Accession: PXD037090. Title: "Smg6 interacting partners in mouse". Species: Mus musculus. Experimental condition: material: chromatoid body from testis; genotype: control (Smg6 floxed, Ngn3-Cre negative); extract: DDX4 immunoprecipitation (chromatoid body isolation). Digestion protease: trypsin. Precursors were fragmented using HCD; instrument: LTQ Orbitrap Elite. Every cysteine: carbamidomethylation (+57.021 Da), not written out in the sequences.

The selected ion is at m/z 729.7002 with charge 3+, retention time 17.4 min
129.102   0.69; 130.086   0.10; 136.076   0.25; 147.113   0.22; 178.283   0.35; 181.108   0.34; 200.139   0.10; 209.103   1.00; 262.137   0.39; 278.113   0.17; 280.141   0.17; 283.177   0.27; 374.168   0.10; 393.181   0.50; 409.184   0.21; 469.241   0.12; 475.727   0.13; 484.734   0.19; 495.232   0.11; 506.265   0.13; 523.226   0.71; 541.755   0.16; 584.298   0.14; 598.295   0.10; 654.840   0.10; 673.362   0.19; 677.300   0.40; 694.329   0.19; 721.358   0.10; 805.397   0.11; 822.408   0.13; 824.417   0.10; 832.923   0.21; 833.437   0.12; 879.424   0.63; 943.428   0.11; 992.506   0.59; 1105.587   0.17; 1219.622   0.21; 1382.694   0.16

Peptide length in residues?
Residues: 20.

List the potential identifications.
HAAENPGKYNILGTNTIMDK
Probability correct: 0.99

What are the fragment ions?
ion	m/z
y1-H2O	129.102
y1-NH3	130.086
imm. Y	136.076
y1	147.113
a2	181.108
b2	209.103
y2	262.137
int. YN	278.113
b3	280.141
int. PGK	283.177
int. GTNT	374.168
y3	393.181
b4	409.184
b9-H2O++	475.727
b9++	484.734
a5	495.232
y4	506.265
b5	523.226
b10++	541.755
b11++	598.295
b12++	654.840
b7	677.300
y6	721.358
b8	805.397
y7	822.408
y15-NH3++	824.417
y8	879.424
y9	992.506
y10	1105.587
y12	1382.694

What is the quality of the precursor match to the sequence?
Against the calculated m/z of 729.7003, the error is -0.1 ppm.

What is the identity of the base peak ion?
What appears at m/z 209.103 is b2, namely the first 2 residues (HA), charge 1+.